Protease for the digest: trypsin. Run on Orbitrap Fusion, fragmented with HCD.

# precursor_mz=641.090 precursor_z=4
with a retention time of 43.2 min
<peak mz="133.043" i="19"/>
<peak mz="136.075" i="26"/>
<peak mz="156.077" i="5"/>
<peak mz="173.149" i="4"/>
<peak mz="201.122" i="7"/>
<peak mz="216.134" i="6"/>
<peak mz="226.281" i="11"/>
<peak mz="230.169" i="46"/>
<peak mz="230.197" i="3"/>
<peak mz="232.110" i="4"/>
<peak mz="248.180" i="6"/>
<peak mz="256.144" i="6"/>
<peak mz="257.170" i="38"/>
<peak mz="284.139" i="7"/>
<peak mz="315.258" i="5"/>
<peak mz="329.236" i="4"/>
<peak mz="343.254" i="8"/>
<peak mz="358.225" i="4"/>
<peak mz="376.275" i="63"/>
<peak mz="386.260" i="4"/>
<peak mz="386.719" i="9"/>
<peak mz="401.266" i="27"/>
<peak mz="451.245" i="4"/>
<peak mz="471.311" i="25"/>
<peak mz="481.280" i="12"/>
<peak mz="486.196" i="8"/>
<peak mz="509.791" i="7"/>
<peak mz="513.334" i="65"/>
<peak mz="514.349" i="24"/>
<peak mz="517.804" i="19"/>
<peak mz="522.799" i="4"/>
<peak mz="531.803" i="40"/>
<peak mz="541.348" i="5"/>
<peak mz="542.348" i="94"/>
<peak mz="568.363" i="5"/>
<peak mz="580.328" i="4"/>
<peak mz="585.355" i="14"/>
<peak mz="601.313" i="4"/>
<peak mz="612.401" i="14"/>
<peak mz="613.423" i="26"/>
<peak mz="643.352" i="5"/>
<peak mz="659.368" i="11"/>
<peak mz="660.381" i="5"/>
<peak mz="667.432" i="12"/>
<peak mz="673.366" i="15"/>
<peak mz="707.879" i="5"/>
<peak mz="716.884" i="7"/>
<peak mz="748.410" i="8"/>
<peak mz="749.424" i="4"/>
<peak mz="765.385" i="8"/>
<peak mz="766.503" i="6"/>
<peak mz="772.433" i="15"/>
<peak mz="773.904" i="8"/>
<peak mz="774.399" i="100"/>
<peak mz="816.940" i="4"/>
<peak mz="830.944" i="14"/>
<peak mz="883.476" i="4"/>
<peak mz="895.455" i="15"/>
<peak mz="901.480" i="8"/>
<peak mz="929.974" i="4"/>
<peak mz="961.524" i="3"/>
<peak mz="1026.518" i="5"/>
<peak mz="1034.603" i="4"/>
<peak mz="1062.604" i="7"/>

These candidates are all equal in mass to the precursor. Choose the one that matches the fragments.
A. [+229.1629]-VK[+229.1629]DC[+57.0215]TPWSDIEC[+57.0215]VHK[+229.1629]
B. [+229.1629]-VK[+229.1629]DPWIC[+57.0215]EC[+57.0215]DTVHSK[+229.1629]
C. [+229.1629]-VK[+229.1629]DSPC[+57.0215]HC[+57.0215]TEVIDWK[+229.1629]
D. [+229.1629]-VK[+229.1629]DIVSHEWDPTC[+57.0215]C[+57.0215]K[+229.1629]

Result: A, [+229.1629]-VK[+229.1629]DC[+57.0215]TPWSDIEC[+57.0215]VHK[+229.1629]. Matches (b and y ions) = 19 for A, 3 for B, 4 for C and 3 for D.

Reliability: high, 99%
Interpreted peaks: 376.275 -> y1, 513.334 -> y2, 257.170 -> y2^2, 612.401 -> y3, 772.433 -> y4, 386.719 -> y4^2, 901.480 -> y5, 451.245 -> y5^2, 329.236 -> b1, 401.266 -> b3^2, 481.280 -> b4^2, 1062.604 -> b5, 531.803 -> b5^2, 580.328 -> b6^2, 673.366 -> b7^2, 716.884 -> b8^2, 774.399 -> b9^2, 830.944 -> b10^2, 895.455 -> b11^2, 883.476 -> y5-H2O, 522.799 -> b5-H2O^2, 707.879 -> b8-H2O^2, 765.385 -> b9-H2O^2, 1034.603 -> a5, 256.144 -> int(PW-CO), 284.139 -> int(PW), 486.196 -> int(PWSD), 133.043 -> C(cam) immonium, 230.169 -> tag ion